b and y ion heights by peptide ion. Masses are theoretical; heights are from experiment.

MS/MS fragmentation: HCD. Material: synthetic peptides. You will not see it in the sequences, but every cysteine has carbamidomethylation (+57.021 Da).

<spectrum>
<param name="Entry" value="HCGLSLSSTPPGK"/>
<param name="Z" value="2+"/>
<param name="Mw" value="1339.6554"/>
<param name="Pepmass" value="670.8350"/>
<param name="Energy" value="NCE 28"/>
<masses>298.0968 301.1870 398.2398 468.2024 499.2875 555.2344 586.3195 602.3055 668.3185 673.3515 755.3505 786.4356 873.4677 943.4302 1043.5731 1203.6038</masses>
<heights>387 193 999 97 64 32 32 64 64 97 64 32 97 226 290 193</heights>
<assignment>"b2" "y3" "y4" "b4" "y5" "b5" "y6" "y12++" "b6" "y7" "b7" "y8" "y9" "b9" "y11" "y12"</assignment>
</spectrum>

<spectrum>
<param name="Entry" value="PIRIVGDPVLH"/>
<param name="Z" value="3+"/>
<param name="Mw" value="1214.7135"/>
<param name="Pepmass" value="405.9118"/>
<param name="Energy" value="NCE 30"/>
<masses>156.0768 184.1263 211.1441 233.1446 240.6683 269.1608 290.2025 318.7132 367.2452 368.2292 376.2267 424.7531 425.2451 465.2820 474.2873 480.3293 503.2956 559.8376 579.3977 580.3090 636.4191 637.3304 736.3988 751.4461 848.4988 849.4828 947.5673</masses>
<heights>999 70 30 310 90 390 70 20 140 80 330 80 40 280 10 140 60 160 40 20 70 60 20 410 60 30 90</heights>
<assignment>"y1" "b3++" "b2" "y4++" "b4++" "y2" "b5++" "b6++" "b3" "y3" "b7++" "b8++" "y8++" "y4" "b9++" "b4" "y9++" "y10++" "b5" "y5" "b6" "y6" "y7" "b7" "b8" "y8" "b9"</assignment>
</spectrum>

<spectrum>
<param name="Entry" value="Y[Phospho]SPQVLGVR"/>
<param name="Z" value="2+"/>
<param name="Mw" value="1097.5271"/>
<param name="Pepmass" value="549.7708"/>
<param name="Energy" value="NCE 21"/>
<masses>175.1190 274.1874 331.0690 331.2088 384.7400 428.2560 444.2929 543.3613 556.1803 655.2487 671.4199 768.3328 768.4727 825.3542 924.4227</masses>
<heights>40 10 70 160 999 40 190 110 70 120 20 80 190 10 40</heights>
<assignment>"y1" "y2" "b2" "y3" "y7++" "y8++" "y4" "y5" "b4" "b5" "y6" "b6" "y7" "b7" "b8"</assignment>
</spectrum>

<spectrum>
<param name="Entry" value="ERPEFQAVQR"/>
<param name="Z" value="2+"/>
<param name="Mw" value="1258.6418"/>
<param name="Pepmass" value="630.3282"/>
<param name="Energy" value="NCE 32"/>
<masses>175.1190 286.1510 487.7563 565.8069 748.4100 858.4105 957.4789 974.5054</masses>
<heights>333 555 333 999 222 111 222 888</heights>
<assignment>"y1" "b2" "y8++" "y9++" "y6" "b7" "b8" "y8"</assignment>
</spectrum>

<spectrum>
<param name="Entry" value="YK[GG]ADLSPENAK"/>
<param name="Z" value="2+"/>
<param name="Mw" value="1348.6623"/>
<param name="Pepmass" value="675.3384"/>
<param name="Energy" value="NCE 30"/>
<masses>147.1128 218.1499 332.1928 406.2085 461.2354 477.2456 558.2882 592.2725 593.8068 602.2856 645.3203 705.3566 758.4043 792.3887 873.4312 944.4683 1018.4840 1132.5270 1186.6062 1203.5641</masses>
<heights>50 50 80 190 10 120 350 40 190 10 230 60 180 100 300 999 30 20 20 10</heights>
<assignment>"y1" "y2" "y3" "b2" "y4" "b3" "y5" "b4" "y10++" "b10++" "y6" "b5" "y7" "b6" "y8" "y9" "b8" "b9" "y10" "b10"</assignment>
</spectrum>

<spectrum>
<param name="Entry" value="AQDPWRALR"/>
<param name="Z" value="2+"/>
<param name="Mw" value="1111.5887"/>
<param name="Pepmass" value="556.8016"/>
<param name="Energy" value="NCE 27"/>
<masses>175.1190 200.1030 315.1299 359.2401 399.7403 457.2538 938.4843</masses>
<heights>90 30 30 10 999 30 50</heights>
<assignment>"y1" "b2" "b3" "y3" "y6++" "y7++" "b8"</assignment>
</spectrum>

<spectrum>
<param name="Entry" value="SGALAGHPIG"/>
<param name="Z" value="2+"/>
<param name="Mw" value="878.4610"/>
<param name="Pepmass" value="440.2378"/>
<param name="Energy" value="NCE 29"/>
<masses>145.0608 189.1234 216.0979 286.1761 329.1819 332.6925 368.2110 400.2191 423.2350 480.2565 551.2936 594.2994 664.3777 735.4148 792.4363</masses>
<heights>599 20 949 559 130 140 20 50 90 340 999 30 420 120 50</heights>
<assignment>"b2" "y2" "b3" "y3" "b4" "y7++" "y8++" "b5" "y4" "y5" "y6" "b7" "y7" "y8" "y9"</assignment>
</spectrum>